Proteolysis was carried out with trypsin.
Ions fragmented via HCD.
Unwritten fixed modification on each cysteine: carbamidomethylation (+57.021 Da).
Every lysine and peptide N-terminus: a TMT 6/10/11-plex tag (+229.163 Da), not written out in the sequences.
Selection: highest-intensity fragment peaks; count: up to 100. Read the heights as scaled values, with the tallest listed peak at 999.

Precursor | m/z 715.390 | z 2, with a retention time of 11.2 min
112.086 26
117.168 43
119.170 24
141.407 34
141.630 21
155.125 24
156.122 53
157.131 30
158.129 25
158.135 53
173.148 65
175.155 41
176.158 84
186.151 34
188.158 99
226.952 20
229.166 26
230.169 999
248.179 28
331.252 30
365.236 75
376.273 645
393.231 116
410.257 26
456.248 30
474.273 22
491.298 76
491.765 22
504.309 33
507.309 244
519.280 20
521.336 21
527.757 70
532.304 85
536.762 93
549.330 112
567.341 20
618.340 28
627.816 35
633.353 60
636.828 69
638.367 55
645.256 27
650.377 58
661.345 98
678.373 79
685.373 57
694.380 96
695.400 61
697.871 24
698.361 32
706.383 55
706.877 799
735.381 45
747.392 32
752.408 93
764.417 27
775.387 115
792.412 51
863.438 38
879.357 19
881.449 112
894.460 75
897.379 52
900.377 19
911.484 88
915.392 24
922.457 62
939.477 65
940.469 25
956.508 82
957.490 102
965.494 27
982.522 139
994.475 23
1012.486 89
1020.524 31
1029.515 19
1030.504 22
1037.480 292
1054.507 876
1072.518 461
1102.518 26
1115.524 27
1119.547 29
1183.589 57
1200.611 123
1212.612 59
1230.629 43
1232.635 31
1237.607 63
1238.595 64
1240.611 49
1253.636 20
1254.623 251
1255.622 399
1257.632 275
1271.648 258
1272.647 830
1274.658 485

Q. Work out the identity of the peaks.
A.
376.27,y1 +K
491.30,y2 +D
638.37,y3 +F
752.41,y4 +N
881.45,y5 +E
519.28,y6^2 +R
393.23,b1 +Y
549.33,b2 +R
678.37,b3 +E
792.41,b4 +N
939.48,b5 +F
1054.51,b6 +D
527.76,b6^2
474.27,y2-NH3
735.38,y4-NH3
863.44,y5-H2O
1020.52,y6-NH3
532.30,b2-NH3
661.35,b3-NH3
775.39,b4-NH3
922.46,b5-NH3
1037.48,b6-NH3
365.24,a1
521.34,a2
650.38,a3
764.42,a4
911.48,a5
706.38,p-H2O^2
706.88,p-NH3^2
112.09,R-NH3 immonium
230.17,whole tag

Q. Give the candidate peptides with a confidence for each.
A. YRENFDK (very high, 99%)

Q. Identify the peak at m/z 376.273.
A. What appears at m/z 376.273 is y1, namely the last residue (K), charge 1+.

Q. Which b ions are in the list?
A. b1, b2, b3, b4, b5 and b6.

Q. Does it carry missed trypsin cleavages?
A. Yes: after R2 (1 in all).

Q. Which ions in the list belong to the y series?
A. y1, y2, y3, y4, y5 and y6.